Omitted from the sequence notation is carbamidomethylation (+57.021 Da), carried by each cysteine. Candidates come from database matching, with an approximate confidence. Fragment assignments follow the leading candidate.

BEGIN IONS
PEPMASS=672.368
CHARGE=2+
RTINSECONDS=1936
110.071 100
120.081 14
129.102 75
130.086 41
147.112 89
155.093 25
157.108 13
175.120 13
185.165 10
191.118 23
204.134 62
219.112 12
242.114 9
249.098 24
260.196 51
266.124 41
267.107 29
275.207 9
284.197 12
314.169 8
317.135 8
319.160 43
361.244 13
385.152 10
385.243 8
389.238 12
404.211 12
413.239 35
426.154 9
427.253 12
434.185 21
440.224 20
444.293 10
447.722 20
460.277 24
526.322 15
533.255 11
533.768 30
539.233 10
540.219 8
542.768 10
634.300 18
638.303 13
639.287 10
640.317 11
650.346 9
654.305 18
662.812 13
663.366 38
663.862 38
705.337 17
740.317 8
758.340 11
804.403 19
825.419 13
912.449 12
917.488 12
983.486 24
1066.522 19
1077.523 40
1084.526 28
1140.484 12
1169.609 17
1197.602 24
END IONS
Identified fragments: 147.112 (y1 +K) | 260.196 (y2 +I) | 361.244 (y3 +T) | 440.224 (b4) | 825.419 (b8) | 912.449 (b9 +S) | 983.486 (b10 +A) | 1084.526 (b11 +T) | 542.768 (b11^2) | 129.102 (y1-H2O) | 130.086 (y1-NH3) | 1169.609 (y12-H2O) | 404.211 (b8-H2O^2) | 447.722 (b9-H2O^2) | 1066.522 (b11-H2O) | 533.768 (b11-H2O^2) | 663.366 (prec-H2O^2) | 663.862 (prec-H2O^2 isotope)
Best hit: RPADINSASATIK
Probability: 99%
Theoretical neutral mass: 1342.7205 Da
Share of listed intensity explained: 39%
Bonds covered: 6 of 12
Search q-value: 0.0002
Measured neutral mass: 1342.721 Da

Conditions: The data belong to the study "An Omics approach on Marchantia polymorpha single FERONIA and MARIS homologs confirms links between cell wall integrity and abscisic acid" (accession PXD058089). Sample source (organism): Marchantia polymorpha. Sample conditions: run type: fraction series; material: thallus with rhizoids; pooled conditions: Tak-1, Tak-2, Mpfer-1, Mpmri-1; extract: strong cation exchange fractionation; fraction: SCX fraction 7. Proteolysis: trypsin. MS instrument: Q Exactive Plus | fragmentation: HCD.